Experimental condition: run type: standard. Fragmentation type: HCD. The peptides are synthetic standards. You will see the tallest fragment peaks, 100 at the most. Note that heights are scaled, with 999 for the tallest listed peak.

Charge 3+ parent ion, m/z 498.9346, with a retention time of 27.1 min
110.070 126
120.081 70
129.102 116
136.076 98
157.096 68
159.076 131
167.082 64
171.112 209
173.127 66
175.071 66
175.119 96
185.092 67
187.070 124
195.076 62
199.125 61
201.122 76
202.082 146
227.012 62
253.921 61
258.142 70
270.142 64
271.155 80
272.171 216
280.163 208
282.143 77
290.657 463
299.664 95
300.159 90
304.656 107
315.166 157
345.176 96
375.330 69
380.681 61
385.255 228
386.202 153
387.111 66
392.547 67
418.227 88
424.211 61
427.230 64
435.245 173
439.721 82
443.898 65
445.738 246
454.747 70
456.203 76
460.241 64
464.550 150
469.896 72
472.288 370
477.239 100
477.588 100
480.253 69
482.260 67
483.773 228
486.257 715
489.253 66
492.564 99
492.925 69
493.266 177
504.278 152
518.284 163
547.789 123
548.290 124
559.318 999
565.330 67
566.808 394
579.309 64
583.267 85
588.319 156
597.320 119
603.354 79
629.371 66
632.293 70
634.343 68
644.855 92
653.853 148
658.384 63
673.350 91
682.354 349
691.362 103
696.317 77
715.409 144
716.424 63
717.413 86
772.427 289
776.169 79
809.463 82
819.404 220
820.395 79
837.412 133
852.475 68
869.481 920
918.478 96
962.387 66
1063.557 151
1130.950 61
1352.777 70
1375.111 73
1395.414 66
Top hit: LGSSPSPPGGVSSLPR
Estimated confidence: confident
PTMs: none | Calculated monoisotopic mass: 1493.7838 Da | Intensity explained: 49% | Cleavages seen: 14 of 15 | Measured neutral mass: 1493.782 Da | Order taken from the database: P5-S6
Assigned peaks: 175.119 [y1], 272.171 [y2], 385.255 [y3], 472.288 [y4], 559.318 [y5], 280.163 [y5(2+)], 658.384 [y6], 715.409 [y7], 772.427 [y8], 869.481 [y9], 435.245 [y9(2+)], 483.773 [y10(2+)], 691.362 [y15(2+)], 171.112 [b2], 258.142 [b3], 345.176 [b4], 837.412 [b10], 271.155 [y5-H2O(2+)], 518.284 [y11-H2O(2+)], 566.808 [y12-H2O(2+)], 682.354 [y15-H2O(2+)], 424.211 [b5-H2O], 819.404 [b10-H2O], 918.478 [b11-H2O], 492.925 [prec-H2O(3+)], 493.266 [prec-NH3(3+)], 129.102 [GV-CO internal], 157.096 [GV internal], 167.082 [SP-H2O internal], 173.127 [SL-CO internal], 175.071 [SS internal], 185.092 [SP internal], 201.122 [SL internal], 282.143 [PSP internal]